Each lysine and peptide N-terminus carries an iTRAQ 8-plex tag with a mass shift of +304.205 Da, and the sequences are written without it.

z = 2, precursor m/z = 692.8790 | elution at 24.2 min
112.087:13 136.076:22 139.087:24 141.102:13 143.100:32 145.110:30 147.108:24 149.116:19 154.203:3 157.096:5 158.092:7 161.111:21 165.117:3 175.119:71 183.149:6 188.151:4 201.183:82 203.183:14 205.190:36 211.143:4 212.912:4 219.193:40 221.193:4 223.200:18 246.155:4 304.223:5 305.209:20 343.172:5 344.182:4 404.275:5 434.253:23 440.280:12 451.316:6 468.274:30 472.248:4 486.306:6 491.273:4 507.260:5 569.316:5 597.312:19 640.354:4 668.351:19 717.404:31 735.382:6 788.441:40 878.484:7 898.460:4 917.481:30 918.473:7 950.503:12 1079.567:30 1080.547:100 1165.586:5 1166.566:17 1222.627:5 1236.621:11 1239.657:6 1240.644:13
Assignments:
- y1, 175.119
- y2, 246.155
- y4, 507.260
- y6, 717.404
- y7, 788.441
- y8, 917.481
- b1, 468.274
- b2, 597.312
- b3, 668.351
- b5, 878.484
- y1-NH3, 158.092
- y3-NH3, 343.172
- a1, 440.280
- a2, 569.316
- a3, 640.354
- immonium R-NH3, 112.087
- immonium Y, 136.076
- cleaved tag, 305.209
Top hit: YEAPLFNAR
Confidence: 0.99
Also possible: none
Modifications: only the fixed ones
Formula: C57[13C]7H97N16[15N]O17
Theoretical neutral mass: 1383.7454 Da
Intensity explained: 34%
Bond coverage: 6 of 8
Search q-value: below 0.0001
Precursor neutral mass: 1383.743 Da

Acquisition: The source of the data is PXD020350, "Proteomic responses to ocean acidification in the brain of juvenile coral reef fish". The sample was obtained from Acanthochromis polyacanthus. Cleavage enzyme: trypsin. The mass spectrometer was Q Exactive HF.